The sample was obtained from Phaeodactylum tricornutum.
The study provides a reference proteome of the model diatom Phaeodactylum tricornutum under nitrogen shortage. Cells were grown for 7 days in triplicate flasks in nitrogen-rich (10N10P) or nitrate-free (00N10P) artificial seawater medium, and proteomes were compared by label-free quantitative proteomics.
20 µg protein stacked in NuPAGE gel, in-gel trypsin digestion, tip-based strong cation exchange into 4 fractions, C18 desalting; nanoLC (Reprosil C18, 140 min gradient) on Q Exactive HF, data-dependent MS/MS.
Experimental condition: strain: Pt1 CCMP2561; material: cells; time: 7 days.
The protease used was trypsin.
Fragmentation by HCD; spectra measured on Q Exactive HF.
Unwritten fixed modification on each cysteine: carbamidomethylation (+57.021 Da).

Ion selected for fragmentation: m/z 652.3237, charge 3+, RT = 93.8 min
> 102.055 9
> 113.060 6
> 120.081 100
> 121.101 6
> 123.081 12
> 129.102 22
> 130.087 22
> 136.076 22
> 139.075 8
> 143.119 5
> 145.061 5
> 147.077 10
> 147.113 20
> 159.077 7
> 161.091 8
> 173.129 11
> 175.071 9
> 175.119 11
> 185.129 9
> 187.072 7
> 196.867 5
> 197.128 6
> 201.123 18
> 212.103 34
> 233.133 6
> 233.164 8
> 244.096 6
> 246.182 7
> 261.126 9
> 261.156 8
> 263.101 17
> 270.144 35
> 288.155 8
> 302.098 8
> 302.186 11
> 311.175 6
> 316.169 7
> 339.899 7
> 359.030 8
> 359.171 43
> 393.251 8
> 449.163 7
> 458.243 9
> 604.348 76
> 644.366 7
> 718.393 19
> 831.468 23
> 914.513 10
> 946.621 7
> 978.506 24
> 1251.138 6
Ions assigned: 147.113 -> y1, 246.182 -> y2, 393.251 -> y3, 197.128 -> y3^2+, 604.348 -> y5, 718.393 -> y6, 831.468 -> y7, 978.506 -> y8, 175.071 -> b2, 288.155 -> b3, 129.102 -> y1-H2O, 130.087 -> y1-NH3, 914.513 -> y8-CH4SO, 270.144 -> b3-H2O, 147.077 -> a2, 159.077 -> int DA-CO, 173.129 -> int SI-CO, 187.072 -> int DA, 201.123 -> int SI, 212.103 -> int NP, 233.133 -> int IM(ox)-CO, 261.126 -> int IM(ox), 263.101 -> int FD, 302.098 -> int DAD, 359.171 -> int PNF, 449.163 -> int FDAD, 458.243 -> int PNFV, 120.081 -> immonium F
Ranking:
1. SSIFDADAGIM(ox)LNPNFVK (confidence 99%)
Modifications: oxidation on M11 | Matched intensity: 76% | Protein match: Glyceraldehyde-3-phosphate dehydrogenase (GapC1, Q9M7R4) | Residues: 331-348 | Species: Phaeodactylum tricornutum | Precursor neutral mass: 1953.949 Da | Order taken from the database: F4-I10, P14-N15